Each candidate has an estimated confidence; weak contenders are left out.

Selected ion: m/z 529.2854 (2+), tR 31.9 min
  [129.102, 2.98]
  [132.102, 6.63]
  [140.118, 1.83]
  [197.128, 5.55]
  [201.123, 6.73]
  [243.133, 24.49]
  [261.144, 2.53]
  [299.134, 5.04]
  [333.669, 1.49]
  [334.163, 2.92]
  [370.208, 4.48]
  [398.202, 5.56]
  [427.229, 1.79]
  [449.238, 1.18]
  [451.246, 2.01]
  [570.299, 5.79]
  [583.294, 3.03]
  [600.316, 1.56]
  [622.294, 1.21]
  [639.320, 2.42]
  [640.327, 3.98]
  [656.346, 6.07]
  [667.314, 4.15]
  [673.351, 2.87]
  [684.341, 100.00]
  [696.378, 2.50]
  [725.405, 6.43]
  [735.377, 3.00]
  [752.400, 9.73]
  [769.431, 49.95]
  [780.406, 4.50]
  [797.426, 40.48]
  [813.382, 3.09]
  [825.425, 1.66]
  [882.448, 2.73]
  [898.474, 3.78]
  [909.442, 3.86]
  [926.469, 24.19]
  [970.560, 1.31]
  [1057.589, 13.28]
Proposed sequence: TPRTNNIEL (99%)
Modifications: none | Molecular formula: C44H76N14O16 | Precursor mass error: -0.1 ppm | Intensity explained: 76% | Bond coverage: 4 of 8 | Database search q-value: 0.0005 | Source protein: Integrator complex subunit 13 (INTS13, Q9NVM9) | Residues: 320-328 | Precursor neutral mass: 1056.556 Da | Order not shown by the fragments: T1-N5
Peak annotations: y1 at 132.102 | y2 at 261.144 | b5 at 570.299 | b6 at 684.341 | b7 at 797.426 | b8 at 926.469 | y2-H2O at 243.133 | b6-NH3 at 667.314 | b6-H2O 2+ at 333.669 | b6-NH3 2+ at 334.163 | b7-NH3 at 780.406 | b8-NH3 at 909.442 | a6 at 656.346 | a7 at 769.431 | a8 at 898.474 | int PRTNN at 583.294 | int PRTNNI at 696.378

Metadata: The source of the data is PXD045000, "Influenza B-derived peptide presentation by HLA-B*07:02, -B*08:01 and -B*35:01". organism=Homo sapiens. Recorded for this sample: strain: C1R.B*07:02; material: B-lymphoblastoid cells; genotype: transfected with HLA-B*07:02; treatment: uninfected; extract: HLA class I peptides immunopurified with W6/32 antibody; fraction: pool 3. The peptides went into the measurement without being digested by a protease. The mass spectrometer used for acquisition was Q Exactive.